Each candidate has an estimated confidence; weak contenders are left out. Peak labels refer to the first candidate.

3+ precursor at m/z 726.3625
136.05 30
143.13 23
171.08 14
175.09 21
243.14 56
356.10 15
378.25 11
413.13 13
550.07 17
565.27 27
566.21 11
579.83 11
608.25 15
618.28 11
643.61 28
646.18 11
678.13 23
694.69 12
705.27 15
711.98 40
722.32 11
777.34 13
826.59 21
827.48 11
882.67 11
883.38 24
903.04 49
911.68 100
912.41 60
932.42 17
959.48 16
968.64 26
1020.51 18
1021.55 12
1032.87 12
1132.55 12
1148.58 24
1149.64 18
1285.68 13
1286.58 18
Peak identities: y15²⁺ 911.68, b2 243.14, y11²⁺ 711.98, immonium Y 136.05, y10²⁺ 643.61, y4 565.27, y9 1148.58, y14²⁺ 883.38, y1 175.09, y13²⁺ 826.59, y8 1020.51, y9 isotope 1149.64, y16-NH3²⁺ or y16-H2O²⁺ 959.48, b3 356.10, y15³⁺ 608.25, b4 413.13, y10 1285.68, y6 777.34, y8 isotope 1021.55, y17²⁺ 1032.87, b7²⁺ 378.25, y4 isotope 566.21
Call: (+42.01)-AELGLNDHHQNEVINYIR (0.99)
Molecular formula: C94H145N29O31 | Calculated monoisotopic mass: 2176.0661 Da | Mass error: -0.2 ppm | Matched intensity: 61% | Bond coverage: 12 of 17 | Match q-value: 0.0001 | Order not shown by the fragments: N6-D7, N11-E12, V13-I14, N15-I17

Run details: The material is from Xenopus laevis. Enzyme: trypsin. Data were collected with HCD fragmentation on Orbitrap Fusion. Fragment m/z values are accurate only to about 0.5.